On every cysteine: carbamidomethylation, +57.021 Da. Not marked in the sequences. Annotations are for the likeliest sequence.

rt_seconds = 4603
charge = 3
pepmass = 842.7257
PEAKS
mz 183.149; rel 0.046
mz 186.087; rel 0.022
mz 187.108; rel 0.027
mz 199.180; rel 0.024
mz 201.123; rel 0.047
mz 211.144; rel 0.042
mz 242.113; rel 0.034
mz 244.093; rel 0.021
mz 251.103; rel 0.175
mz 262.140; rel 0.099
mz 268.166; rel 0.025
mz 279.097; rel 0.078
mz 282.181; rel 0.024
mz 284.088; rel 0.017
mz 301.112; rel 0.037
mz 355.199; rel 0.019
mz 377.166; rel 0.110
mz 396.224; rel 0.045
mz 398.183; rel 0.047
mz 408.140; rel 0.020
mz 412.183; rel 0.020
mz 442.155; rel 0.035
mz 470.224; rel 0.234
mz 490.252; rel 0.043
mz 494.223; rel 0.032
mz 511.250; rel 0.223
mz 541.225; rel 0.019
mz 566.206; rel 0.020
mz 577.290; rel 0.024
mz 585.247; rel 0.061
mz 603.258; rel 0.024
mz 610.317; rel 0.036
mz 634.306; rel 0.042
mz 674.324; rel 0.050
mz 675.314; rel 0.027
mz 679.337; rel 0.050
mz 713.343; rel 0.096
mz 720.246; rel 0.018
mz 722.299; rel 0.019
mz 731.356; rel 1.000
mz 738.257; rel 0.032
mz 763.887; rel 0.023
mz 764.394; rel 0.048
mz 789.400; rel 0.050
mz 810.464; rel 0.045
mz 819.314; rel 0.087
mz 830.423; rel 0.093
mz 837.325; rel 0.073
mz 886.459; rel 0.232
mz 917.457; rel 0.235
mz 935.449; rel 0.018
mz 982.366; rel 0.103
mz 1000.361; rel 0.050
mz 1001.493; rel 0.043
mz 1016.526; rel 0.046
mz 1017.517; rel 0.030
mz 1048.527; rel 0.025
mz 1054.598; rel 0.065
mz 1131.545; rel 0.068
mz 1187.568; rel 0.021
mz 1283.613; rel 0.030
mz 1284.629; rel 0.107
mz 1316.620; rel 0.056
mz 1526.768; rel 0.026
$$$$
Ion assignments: {"731.36": "y(7)", "917.46": "y(9)", "470.22": "internal PGSLN[Deamidated]", "511.25": "internal PLGQD", "251.10": "a(2)", "377.17": "y(3)", "262.14": "y(2)", "713.34": "y(7)-H2O", "830.42": "y(8)", "819.31": "b(8)-H2O", "279.10": "b(2)", "837.33": "b(8)", "1131.55": "y(11)", "585.25": "internal PGSLN[Deamidated]D", "1316.62": "y(13)", "201.12": "internal SL", "1016.53": "y(10)", "183.15": "internal PL-CO", "396.22": "internal PLGQ", "490.25": "y(4)", "634.31": "y(6)", "211.14": "internal PL", "301.11": "internal GQD", "610.32": "internal PLGQDV", "242.11": "internal PGS", "738.26": "b(7)", "187.11": "internal VS", "1526.77": "y(15)", "268.17": "internal PLG", "763.89": "y(15)++", "186.09": "internal GQ", "244.09": "internal QD", "408.14": "b(3)", "566.21": "b(5)", "355.20": "internal PGSL", "720.25": "b(7)-H2O"}
Putative peptide: DYEGTGDVYPLGQDVSVPGSLN[Deamidated]DK - 99%
PTMs: deamidation on N22
Formula: C109H164N26O43
Intensity explained: 72%
Bond coverage: 16 of 23
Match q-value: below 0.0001
Protein: APP protein (app, Q50JB7)

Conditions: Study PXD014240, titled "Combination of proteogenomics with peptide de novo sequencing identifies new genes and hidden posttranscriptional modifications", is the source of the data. Source species: Sordaria macrospora. Recorded for this sample: strain: R19027 (wild type); genotype: wild type; genome: PRJNA391581; material: mycelium; time: 7 days; medium: BMM liquid medium; method: trypsin digestion, pH 8. enzyme=trypsin.